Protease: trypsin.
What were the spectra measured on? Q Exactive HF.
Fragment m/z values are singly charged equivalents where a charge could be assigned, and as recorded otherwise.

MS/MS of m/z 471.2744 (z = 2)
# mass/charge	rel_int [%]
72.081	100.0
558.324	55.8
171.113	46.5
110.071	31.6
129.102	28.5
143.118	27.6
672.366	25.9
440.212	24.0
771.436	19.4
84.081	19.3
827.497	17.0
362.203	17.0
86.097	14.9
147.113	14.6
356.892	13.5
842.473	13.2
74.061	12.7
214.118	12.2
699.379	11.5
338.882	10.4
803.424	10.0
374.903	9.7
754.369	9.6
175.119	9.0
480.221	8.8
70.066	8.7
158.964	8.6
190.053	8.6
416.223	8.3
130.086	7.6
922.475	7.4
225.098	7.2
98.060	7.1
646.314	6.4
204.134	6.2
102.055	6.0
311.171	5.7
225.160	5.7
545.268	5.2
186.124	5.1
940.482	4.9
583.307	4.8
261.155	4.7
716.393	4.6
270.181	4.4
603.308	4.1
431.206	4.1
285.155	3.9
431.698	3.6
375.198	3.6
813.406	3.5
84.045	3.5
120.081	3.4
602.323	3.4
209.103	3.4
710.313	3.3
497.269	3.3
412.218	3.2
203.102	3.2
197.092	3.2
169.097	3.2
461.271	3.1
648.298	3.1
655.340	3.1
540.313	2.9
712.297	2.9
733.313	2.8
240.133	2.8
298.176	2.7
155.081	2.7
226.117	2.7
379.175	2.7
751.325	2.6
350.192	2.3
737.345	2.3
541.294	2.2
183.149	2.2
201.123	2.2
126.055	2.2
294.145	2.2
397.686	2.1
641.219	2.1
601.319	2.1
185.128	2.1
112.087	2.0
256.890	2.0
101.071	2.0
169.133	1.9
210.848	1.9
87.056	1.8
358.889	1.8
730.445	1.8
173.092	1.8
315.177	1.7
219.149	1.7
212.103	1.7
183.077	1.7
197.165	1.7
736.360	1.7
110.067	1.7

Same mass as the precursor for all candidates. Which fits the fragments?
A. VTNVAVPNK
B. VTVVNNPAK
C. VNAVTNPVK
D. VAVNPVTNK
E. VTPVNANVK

The peptide is VAVNPVTNK (D).

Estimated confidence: confident
Peak annotations:
mz,ion
70.066,Imm-P
72.081,Imm-V
74.061,Imm-T
84.081,Imm-K-NH3
87.056,Imm-N
129.102,y1-H2O
130.086,y1-NH3
143.118,a2
147.113,y1
171.113,b2
186.124,VN-CO internal
201.123,VT internal
212.103,NP internal
214.118,VN internal
261.155,y2
270.181,b3
285.155,AVN internal
298.176,PVT internal
311.171,VNP internal
362.203,y3
412.218,NPVT internal
461.271,y4
540.313,y5-H2O
541.294,y5-NH3
558.324,y5
655.340,y6-NH3
672.366,y6
771.436,y7
842.473,y8